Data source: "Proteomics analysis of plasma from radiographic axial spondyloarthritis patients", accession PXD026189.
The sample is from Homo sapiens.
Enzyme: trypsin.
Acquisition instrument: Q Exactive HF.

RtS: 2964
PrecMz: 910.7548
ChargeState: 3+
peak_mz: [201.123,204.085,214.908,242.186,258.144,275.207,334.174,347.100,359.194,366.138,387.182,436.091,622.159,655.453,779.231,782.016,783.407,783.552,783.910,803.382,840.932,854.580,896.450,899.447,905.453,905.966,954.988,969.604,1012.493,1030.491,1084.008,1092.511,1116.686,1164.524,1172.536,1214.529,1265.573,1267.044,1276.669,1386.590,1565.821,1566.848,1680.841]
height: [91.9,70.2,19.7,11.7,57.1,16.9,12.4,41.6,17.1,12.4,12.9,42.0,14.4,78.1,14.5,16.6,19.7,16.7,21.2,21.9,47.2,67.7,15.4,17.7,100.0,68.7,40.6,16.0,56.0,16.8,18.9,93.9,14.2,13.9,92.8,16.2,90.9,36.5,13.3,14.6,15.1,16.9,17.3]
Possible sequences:
1. SLGEC(+57.02)C(+57.02)DVEDSTTC(+57.02)FN(+0.98)AKGPLLKK - almost certain, 99%
Modified residues: carbamidomethylation on C5, carbamidomethylation on C6, carbamidomethylation on C14 and deamidation on N16
Mass error: +2.9 ppm
Matched intensity: 74%
Organism: Homo sapiens
Precursor neutral mass: 2729.243 Da
Order not fixed by the main ion series: S1-L2, S11-C14, G19-L22
Fragment matches:
| m/z | ion |
|---|---|
| 275.207 | y2 |
| 655.453 | y6 |
| 783.552 | y7 |
| 854.580 | y8 |
| 969.604 | y9 |
| 1116.686 | y10 |
| 1565.821 | y14 |
| 783.407 | y14^2 |
| 1680.841 | y15 |
| 840.932 | y15^2 |
| 905.453 | y16^2 |
| 954.988 | y17^2 |
| 1012.493 | y18^2 |
| 1092.511 | y19^2 |
| 1172.536 | y20^2 |
| 1265.573 | y22^2 |
| 201.123 | b2 |
| 258.144 | b3 |
| 387.182 | b4 |
| 896.450 | y16-18^2 |
| 1084.008 | y19-17^2 |
| 359.194 | a4 |
| 242.186 | LK internal |
| 347.100 | GEC(+57.02) internal |
| 436.091 | C(+57.02)C(+57.02)D internal |
| 783.910 | y14^2 13C |